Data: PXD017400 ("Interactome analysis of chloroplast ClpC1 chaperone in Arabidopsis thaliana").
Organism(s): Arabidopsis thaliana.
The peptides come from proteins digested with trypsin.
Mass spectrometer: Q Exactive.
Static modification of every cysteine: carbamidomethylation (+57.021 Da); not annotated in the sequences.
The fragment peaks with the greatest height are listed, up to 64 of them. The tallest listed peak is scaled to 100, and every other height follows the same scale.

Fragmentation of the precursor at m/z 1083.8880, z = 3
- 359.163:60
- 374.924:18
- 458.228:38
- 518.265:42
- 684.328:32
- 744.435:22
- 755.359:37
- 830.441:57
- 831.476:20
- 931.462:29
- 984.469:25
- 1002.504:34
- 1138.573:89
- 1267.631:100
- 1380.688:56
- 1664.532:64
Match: TQEVPQFTAPEQTVEALLESGYSLINEQK 90%
Mods: none
Chemical formula: C143H225N35O51
Monoisotopic mass: 3248.6089 Da
Error: +10.2 ppm
Intensity explained: 64%
Cleavages seen: 9 of 28
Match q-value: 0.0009
Residues the ladder does not order: T1-E3, P5-T8, P10-L18, S20-Y22, N26-K29
Ion assignments: y11 1267.631, y10 1138.573, b3 359.163, y4 518.265, b4 458.228, b9 1002.504, internal-PEQTVE 684.328, b8 931.462, y6 744.435, y7 831.476